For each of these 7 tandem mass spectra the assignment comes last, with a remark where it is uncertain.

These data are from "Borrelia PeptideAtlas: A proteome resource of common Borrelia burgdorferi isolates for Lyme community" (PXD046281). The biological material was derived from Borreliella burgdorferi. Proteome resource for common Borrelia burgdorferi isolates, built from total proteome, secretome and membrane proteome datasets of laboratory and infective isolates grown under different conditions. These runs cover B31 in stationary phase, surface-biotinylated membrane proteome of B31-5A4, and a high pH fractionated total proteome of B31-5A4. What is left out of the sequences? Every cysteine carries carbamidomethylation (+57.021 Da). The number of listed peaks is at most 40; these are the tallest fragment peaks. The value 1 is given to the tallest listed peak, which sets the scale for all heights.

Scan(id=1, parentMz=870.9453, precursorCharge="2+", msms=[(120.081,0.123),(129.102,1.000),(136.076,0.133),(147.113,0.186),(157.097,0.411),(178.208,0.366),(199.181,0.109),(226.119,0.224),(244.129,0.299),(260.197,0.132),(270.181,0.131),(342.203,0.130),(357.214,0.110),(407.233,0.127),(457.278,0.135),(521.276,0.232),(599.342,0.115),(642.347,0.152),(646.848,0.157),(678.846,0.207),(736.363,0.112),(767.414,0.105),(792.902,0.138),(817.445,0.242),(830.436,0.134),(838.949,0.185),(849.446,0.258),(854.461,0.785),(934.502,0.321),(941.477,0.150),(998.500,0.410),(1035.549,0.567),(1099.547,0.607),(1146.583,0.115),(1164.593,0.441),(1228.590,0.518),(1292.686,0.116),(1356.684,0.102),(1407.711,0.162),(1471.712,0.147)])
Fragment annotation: [(120.08, "imm(F)"), (129.10, "y(1)-18"), (147.11, "y(1)"), (244.13, "int(DK)"), (260.20, "y(2)"), (357.21, "int(LDK)"), (407.23, "y(3)"), (457.28, "y(4)-64"), (521.28, "y(4)"), (646.85, "y(12)-64^2+"), (678.85, "y(12)^2+"), (736.36, "y(13)^2+"), (767.41, "y(6)"), (792.90, "y(14)^2+"), (934.50, "y(9)-64"), (941.48, "y(8)"), (998.50, "y(9)"), (1035.55, "y(10)-64"), (1099.55, "y(10)"), (1164.59, "y(11)-64"), (1228.59, "y(11)"), (1292.69, "y(12)-64"), (1356.68, "y(12)"), (1407.71, "y(13)-64"), (1471.71, "y(13)")]
Match: (+42.01)-ILDKETGSSFVNM(+15.99)IK as its M+1 isotope
ID confidence: very likely, 90%

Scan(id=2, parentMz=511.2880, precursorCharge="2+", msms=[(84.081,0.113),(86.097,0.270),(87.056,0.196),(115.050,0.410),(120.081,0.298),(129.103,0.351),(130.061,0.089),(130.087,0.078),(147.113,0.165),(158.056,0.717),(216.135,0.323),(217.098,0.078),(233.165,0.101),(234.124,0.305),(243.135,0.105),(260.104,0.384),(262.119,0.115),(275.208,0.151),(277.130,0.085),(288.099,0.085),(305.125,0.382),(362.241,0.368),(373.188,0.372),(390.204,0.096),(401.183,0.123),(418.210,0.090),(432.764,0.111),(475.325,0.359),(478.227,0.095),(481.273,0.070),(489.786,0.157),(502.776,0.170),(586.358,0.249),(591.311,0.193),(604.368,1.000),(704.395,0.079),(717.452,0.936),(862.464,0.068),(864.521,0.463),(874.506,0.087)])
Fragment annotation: [(84.08, "imm(K-17)"), (86.10, "imm(L/I)"), (120.08, "imm(F)"), (129.10, "y(1)-18"), (130.09, "y(1)-17"), (147.11, "y(1)"), (216.14, "int(SK)"), (243.14, "int(LE)"), (275.21, "y(2)"), (362.24, "y(3)"), (390.20, "a(3)"), (432.76, "y(7)^2+"), (475.33, "y(4)"), (586.36, "y(5)-18"), (604.37, "y(5)"), (717.45, "y(6)"), (864.52, "y(7)")]
Match: (+42.01)-N(+0.98)FLEISKK
ID confidence: toss-up, 60%
Lower-ranked matches: (+42.01)-NFLEISKK as its M+1 isotope - long shot, 30%
Either deamidation, or the instrument picked a heavier isotope.

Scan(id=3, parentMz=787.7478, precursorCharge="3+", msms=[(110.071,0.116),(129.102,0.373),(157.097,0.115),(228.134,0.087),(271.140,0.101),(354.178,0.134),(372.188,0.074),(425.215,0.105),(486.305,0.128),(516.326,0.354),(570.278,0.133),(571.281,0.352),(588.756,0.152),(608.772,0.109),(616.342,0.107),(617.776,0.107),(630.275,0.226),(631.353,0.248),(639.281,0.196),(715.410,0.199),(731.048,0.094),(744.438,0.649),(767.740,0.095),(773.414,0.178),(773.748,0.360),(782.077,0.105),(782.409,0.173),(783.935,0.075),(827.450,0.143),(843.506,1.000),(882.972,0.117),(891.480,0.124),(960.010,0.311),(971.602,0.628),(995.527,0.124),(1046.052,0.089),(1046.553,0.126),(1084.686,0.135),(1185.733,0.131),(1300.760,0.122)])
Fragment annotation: [(110.07, "imm(H)"), (129.10, "y(1)-18"), (486.31, "y(8)^2+"), (516.33, "y(4)"), (588.76, "b(10)^2+"), (630.28, "b(11)-18^2+"), (631.35, "y(5)"), (639.28, "b(11)^2+"), (715.41, "y(12)^2+"), (744.44, "y(6)"), (782.08, "parent-17^3+"), (782.41, "parent-17^3+ iso1"), (783.94, "y(13)^2+"), (827.45, "y(14)^2+"), (843.51, "y(7)"), (882.97, "y(15)-17^2+"), (891.48, "y(15)^2+"), (960.01, "y(16)^2+"), (971.60, "y(8)"), (995.53, "y(17)^2+"), (1046.05, "y(18)^2+"), (1046.55, "y(18)^2+ iso1"), (1084.69, "y(9)"), (1185.73, "y(10)"), (1300.76, "y(11)")]
Match: (+42.01)-LN(+0.98)TAHQSHEDTIKVIDNVRK
ID confidence: very likely, 95%

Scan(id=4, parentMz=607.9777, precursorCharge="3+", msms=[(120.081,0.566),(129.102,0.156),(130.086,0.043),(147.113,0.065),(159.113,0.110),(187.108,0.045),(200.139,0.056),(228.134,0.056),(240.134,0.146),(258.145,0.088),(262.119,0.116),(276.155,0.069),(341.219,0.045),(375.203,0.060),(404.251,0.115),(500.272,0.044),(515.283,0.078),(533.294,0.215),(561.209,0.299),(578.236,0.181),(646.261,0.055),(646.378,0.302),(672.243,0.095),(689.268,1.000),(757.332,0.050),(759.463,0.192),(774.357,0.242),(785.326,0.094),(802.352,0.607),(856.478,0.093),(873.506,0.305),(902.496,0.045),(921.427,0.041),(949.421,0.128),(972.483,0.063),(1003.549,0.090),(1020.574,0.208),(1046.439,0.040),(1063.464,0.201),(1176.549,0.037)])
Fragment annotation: [(120.08, "imm(F)"), (129.10, "y(1)-18"), (130.09, "y(1)-17"), (147.11, "y(1)"), (200.14, "int(NL-28)"), (228.13, "int(NL)"), (258.15, "y(2)-18"), (262.12, "int(FN)"), (276.16, "y(2)"), (341.22, "int(NLI)"), (375.20, "int(IFN)"), (404.25, "y(3)"), (500.27, "int(IEKE)"), (515.28, "y(4)-18"), (533.29, "y(4)"), (646.38, "y(5)"), (759.46, "y(6)"), (856.48, "y(7)-17"), (873.51, "y(7)"), (1003.55, "y(8)-17"), (1020.57, "y(8)"), (1063.46, "b(8)"), (1176.55, "b(9)")]
Match: (+42.01)-MRDDQ(+0.98)IFNLIEKEK
ID confidence: very likely, 90%

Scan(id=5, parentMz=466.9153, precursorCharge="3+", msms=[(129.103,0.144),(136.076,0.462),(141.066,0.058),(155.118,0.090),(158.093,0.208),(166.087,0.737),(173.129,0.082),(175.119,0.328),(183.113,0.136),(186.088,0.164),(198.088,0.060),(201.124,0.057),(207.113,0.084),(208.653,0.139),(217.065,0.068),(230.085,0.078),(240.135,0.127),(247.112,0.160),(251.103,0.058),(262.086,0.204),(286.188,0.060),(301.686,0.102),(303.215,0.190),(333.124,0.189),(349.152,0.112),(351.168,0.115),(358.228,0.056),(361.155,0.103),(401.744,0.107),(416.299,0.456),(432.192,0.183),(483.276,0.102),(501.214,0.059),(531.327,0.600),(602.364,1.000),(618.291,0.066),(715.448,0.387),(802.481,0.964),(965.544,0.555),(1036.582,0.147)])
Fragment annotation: [(136.08, "imm(Y)"), (158.09, "y(1)-17"), (173.13, "int(SL-28)"), (175.12, "y(1)"), (183.11, "b(2)-64"), (186.09, "int(NA)"), (201.12, "int(SL)"), (208.65, "y(3)^2+"), (247.11, "b(2)"), (251.10, "int(YS)"), (262.09, "int(M(+15.99)N)"), (286.19, "y(2)-17"), (301.69, "y(5)^2+"), (303.22, "y(2)"), (333.12, "int(M(+15.99)NA)"), (349.15, "int(NAY)"), (358.23, "y(6)^2+"), (361.16, "b(3)"), (401.74, "y(7)^2+"), (416.30, "y(3)"), (432.19, "b(4)"), (483.28, "y(8)^2+"), (531.33, "y(4)"), (602.36, "y(5)"), (618.29, "b(6)-64"), (715.45, "y(6)"), (802.48, "y(7)"), (965.54, "y(8)"), (1036.58, "y(9)")]
Match: VM(+15.99)NAYSLADIKR as its M+2 isotope
ID confidence: near certain, 99%

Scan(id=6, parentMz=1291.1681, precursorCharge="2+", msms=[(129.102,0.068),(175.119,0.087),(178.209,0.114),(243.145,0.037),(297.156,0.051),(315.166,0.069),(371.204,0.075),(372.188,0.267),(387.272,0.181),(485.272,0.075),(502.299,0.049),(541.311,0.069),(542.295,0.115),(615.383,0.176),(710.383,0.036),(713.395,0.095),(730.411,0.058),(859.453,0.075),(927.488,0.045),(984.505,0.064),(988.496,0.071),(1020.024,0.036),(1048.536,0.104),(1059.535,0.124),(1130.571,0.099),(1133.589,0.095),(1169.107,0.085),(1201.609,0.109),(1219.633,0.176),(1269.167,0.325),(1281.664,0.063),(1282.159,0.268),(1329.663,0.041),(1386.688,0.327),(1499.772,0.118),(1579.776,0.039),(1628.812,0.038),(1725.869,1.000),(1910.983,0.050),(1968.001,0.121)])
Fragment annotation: [(175.12, "y(1)"), (243.15, "int(GGK)"), (387.27, "y(3)"), (485.27, "y(4)-17"), (502.30, "y(4)"), (615.38, "y(5)"), (730.41, "y(6)"), (859.45, "y(7)"), (927.49, "y(17)^2+"), (984.51, "y(19)^2+"), (988.50, "y(8)"), (1020.02, "y(20)^2+"), (1048.54, "y(21)^2+"), (1059.54, "y(9)"), (1130.57, "y(10)"), (1133.59, "y(23)^2+"), (1169.11, "y(24)^2+"), (1201.61, "y(11)"), (1219.63, "y(25)^2+"), (1281.66, "parent-17^2+"), (1282.16, "parent-17^2+ iso1"), (1329.66, "y(12)"), (1386.69, "y(13)"), (1499.77, "y(14)"), (1628.81, "y(15)"), (1725.87, "y(16)"), (1910.98, "y(18)"), (1968.00, "y(19)")]
Match: (+42.01)-VTAGLGAGGKPEIGQAAAEEDIDVIR as its M+2 isotope
ID confidence: near certain, 99%

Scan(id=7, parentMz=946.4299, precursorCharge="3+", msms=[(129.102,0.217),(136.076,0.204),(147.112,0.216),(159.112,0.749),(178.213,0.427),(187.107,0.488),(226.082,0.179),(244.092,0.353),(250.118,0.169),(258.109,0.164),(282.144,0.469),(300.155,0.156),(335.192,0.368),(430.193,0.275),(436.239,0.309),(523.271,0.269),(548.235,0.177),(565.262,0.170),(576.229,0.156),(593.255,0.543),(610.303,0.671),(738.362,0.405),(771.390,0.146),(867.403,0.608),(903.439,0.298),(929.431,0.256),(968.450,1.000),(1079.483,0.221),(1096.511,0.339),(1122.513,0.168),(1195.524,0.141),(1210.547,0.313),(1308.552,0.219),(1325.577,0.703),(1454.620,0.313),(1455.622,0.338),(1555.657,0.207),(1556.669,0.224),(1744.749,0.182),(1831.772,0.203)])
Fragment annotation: no assignments
Match: no confident match